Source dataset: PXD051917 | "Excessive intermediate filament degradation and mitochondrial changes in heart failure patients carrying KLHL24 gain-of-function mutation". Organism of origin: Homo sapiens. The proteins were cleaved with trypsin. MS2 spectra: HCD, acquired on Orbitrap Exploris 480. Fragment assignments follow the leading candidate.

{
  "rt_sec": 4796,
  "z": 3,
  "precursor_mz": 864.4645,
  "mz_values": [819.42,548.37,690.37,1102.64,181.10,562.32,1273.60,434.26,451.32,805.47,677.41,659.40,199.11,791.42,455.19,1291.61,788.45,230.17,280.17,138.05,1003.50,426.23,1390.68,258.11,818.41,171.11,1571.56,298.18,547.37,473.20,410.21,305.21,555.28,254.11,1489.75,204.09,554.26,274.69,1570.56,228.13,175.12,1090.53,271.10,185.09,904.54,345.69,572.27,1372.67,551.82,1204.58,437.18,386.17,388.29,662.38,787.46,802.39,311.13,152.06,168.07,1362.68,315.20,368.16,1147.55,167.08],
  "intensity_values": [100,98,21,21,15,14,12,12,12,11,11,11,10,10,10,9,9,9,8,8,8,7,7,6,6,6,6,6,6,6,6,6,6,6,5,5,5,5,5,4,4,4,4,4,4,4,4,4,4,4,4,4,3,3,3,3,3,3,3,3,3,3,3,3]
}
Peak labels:
451.32: y1 +K[+304.2071]
548.37: y2 +P
274.69: y2++
677.41: y3 +E
805.47: y4 +Q
904.54: y5 +V
1102.64: y7 +PT
551.82: y7++
434.26: b1 +[+304.2071]-E
562.32: b2 +Q
690.37: b3 +Q
819.42: b4 +E
1003.50: b6 +PS
1090.53: b7 +S
1147.55: b8 +G
1204.58: b9 +G
1291.61: b10 +S
1390.68: b11 +V
1489.75: b12 +V
659.40: y3-H2O
787.46: y4-H2O
788.45: y4-NH3
802.39: b4-NH3
1273.60: b10-H2O
1372.67: b11-H2O
662.38: a3
791.42: a4
1362.68: a11
167.08: PS-H2O internal
171.11: PT-CO internal
181.10: PT-H2O internal
185.09: PS internal
199.11: PT internal
228.13: VQ internal
258.11: QE internal
280.17: VPT-H2O internal
298.18: VPT internal
368.16: QQE-H2O internal
386.17: QQE internal
426.23: PTVQ internal
473.20: PSSGGS internal
555.28: PTVQE internal
305.21: whole tag
Interpretation: [+304.2071]-EQQEPSSGGSVVPTVQEPK[+304.2071]
Reliability: very high, 99%
Modifications: a TMTpro tag on the N-terminus and a TMTpro tag on K19; Formula: C99[13C]14H185N25[15N]4O39; Theoretical neutral mass: 2590.3736 Da; Mass error: -0.7 ppm; Intensity explained: 83%; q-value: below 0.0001